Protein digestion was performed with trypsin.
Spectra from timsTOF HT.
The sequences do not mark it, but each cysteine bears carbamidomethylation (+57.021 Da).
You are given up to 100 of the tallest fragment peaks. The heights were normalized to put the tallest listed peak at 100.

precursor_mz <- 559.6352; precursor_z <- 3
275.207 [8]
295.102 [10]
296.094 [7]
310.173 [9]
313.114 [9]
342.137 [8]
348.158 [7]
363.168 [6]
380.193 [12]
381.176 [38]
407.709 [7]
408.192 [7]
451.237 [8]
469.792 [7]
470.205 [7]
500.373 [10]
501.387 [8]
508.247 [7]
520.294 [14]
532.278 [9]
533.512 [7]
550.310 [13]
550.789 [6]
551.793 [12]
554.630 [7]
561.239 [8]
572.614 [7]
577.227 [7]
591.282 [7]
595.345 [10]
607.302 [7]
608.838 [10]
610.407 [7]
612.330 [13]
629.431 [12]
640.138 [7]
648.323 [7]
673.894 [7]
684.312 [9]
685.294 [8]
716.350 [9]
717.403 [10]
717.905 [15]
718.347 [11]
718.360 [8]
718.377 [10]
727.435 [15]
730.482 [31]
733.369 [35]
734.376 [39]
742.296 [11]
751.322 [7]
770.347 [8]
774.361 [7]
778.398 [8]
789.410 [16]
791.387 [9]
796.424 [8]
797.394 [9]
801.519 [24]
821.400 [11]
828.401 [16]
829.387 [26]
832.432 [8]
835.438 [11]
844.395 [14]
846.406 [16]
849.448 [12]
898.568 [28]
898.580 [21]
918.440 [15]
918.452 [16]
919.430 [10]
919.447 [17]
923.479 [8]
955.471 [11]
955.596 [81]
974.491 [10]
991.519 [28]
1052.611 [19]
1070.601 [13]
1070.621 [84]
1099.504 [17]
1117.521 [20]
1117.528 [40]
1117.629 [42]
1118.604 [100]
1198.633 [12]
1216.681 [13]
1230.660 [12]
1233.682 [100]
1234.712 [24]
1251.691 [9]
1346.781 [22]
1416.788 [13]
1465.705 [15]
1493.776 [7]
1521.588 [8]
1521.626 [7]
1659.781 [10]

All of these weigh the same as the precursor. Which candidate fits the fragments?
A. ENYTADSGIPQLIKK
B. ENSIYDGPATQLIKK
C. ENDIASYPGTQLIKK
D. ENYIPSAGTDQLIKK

ENSIYDGPATQLIKK, choice B. The b and y ions that match come to 3 for A, 11 for B, 4 for C and 3 for D.

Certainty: 99%
Peak assignments:
1233.68 → y_11
1070.62 → y_10
955.60 → y_9
730.48 → y_6
898.57 → y_8
801.52 → y_7
1346.78 → y_12
1052.61 → y_10-H2O
717.91 → y_13^2 M+1
1416.79 → y_13-NH3
629.43 → y_5
608.84 → y_11-NH3^2
717.40 → y_13^2
313.11 → b_3-H2O
275.21 → y_2
469.79 → y_9-NH3^2
673.89 → y_12^2